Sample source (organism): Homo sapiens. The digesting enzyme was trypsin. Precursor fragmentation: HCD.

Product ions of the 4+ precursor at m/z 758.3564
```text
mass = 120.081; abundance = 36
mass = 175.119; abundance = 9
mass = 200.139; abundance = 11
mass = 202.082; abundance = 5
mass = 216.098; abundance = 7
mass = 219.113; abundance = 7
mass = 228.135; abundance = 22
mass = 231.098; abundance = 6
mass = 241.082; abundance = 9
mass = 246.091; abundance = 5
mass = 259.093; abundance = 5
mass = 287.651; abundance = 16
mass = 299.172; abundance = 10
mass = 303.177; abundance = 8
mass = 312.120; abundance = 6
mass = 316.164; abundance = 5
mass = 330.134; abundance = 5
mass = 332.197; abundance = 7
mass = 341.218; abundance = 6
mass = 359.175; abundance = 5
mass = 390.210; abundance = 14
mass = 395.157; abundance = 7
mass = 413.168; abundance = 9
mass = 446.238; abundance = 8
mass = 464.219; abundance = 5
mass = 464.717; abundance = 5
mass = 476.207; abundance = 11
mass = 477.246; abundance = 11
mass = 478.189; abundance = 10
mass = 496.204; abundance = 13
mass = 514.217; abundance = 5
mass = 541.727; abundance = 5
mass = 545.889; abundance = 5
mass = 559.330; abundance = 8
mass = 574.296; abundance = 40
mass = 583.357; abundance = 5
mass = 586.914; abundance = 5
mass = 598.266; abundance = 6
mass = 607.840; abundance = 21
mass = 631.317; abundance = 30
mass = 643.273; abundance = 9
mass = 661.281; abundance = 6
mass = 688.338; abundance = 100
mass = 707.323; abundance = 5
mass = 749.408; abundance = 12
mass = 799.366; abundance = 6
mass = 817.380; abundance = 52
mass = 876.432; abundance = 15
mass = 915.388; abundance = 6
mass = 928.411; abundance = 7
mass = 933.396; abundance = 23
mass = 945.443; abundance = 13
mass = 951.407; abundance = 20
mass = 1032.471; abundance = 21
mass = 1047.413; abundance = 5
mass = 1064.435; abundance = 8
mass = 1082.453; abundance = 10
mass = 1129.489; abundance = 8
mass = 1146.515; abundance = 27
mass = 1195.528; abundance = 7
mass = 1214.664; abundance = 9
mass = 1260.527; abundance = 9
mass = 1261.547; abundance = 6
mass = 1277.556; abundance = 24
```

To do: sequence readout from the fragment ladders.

At charge 4+, a precursor m/z of 758.3564 gives a neutral mass of 3029.396 Da.

Here is the y series, read from the C-terminus and starting from water plus a proton (19.018):
y1 175.119: +156.101 = R
y2 303.177: +128.058 = Q
y3 390.210: +87.033 = S
y4 477.246: +87.036 = S
y5 574.296: +97.050 = P
y6 631.317: +57.021 = G
y7 688.338: +57.021 = G
y8 817.380: +129.042 = E
y9 945.443: +128.063 = Q
y10 1032.471: +87.028 = S
y11 1146.515: +114.044 = N
y12 1277.556: +131.041 = M
Going from the last y ion to the whole peptide (MH+): 1752.85 = a stretch of undetermined residues

From the N-terminus, the b series, with one proton (1.007) as its origin:
b2 259.093: +258.086 = a gap consistent with E + E
b3 330.134: +71.041 = A
b(n) 951.407: +621.273 = a stretch of undetermined residues
b(n) 1082.453: +131.046 = M
b(n) 1195.528: +113.075 = L/I

From b 1195.528, y 1277.556 and the neutral mass: 558.33 = a stretch of undetermined residues

Reading, N- to C-terminus: [258.086]A[621.273]ML[558.33]MNSQEGGPSSQR (unresolved stretches are given as masses). Leu and Ile weigh the same, so both are written L.

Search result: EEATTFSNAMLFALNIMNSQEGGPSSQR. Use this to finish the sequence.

258.086 Da is EE, whose residues add up to 258.085.
621.273 Da is TTFSNA, whose residues add up to 621.276.
558.33 Da is FALNI, whose residues add up to 558.317.
Whole peptide: calculated 3029.386 Da, measured 3029.396.

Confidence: 0.99
Annotation: 120.081: immonium F, 175.119: y1, 200.139: int. LN-CO, 202.082: int. SN, 216.098: int. SQ, 219.113: int. FA, 228.135: int. LN, 231.098: a2, 241.082: b2-H2O, 246.091: int. MN, 259.093: b2, 287.651: y5++, 299.172: int. ALN, 303.177: y2, 312.120: b3-H2O, 316.164: y6++, 330.134: b3, 332.197: int. LFA, 341.218: int. LNI, 359.175: int. NIM, 390.210: y3, 413.168: b4-H2O, 446.238: int. FALN, 464.219: y9-H2O++, 464.717: y9-H2O++ iso1, 477.246: y4, 514.217: b5-H2O, 574.296: y5, 631.317: y6, 661.281: b6-H2O, 688.338: y7, 799.366: y8-H2O, 817.380: y8, 928.411: y9-NH3, 933.396: b9-H2O, 945.443: y9, 951.407: b9, 1032.471: y10, 1064.435: b10-H2O, 1082.453: b10, 1129.489: y11-NH3, 1146.515: y11, 1195.528: b11, 1260.527: y12-NH3, 1277.556: y12